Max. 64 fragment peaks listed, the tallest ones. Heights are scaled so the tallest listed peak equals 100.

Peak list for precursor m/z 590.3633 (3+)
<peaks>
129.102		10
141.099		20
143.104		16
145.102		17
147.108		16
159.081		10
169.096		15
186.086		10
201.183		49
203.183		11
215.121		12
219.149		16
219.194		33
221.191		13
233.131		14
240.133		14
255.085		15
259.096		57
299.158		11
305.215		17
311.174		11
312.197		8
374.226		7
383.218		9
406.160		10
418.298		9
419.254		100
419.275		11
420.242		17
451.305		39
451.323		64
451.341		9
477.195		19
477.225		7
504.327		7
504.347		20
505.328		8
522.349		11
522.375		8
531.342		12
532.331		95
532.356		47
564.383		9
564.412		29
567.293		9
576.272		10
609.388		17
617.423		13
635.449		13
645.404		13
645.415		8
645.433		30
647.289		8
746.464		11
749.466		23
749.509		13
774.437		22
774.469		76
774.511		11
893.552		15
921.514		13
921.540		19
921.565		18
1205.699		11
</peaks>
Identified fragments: y1+ 451.323, y2+ 564.412, y3+ 635.449, b1+ 419.254, b2+ 532.331, b3+ 645.415, b4+ 774.469, b5+ 921.540, b8+ 1205.699, a2+ 504.347, a3+ 617.423, a5+ 893.552, cleaved tag 305.215
Candidates: {"[iTRAQ8plex]-NIIEFVNALK[iTRAQ8plex]": 0.99}
Calculated monoisotopic mass: 1768.0708 Da; Error: -1.6 ppm; Matched intensity: 37%; Bond coverage: 8 of 9; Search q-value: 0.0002; Source protein: Glycosyltransferase (Ahy_B04g073551, A0A444ZQY2); Residues: 442-451; Taxon: Arachis hypogaea; Residues whose order the peaks leave open: V6-N7

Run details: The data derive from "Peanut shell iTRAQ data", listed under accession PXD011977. Material from Arachis hypogaea was analysed. The sample: run type: fraction series; material: shell; extract: high-pH reversed-phase peptide fraction; itraq channels: mixed treatment conditions. Cleavage enzyme: trypsin. The instrument in this experiment was TripleTOF 5600.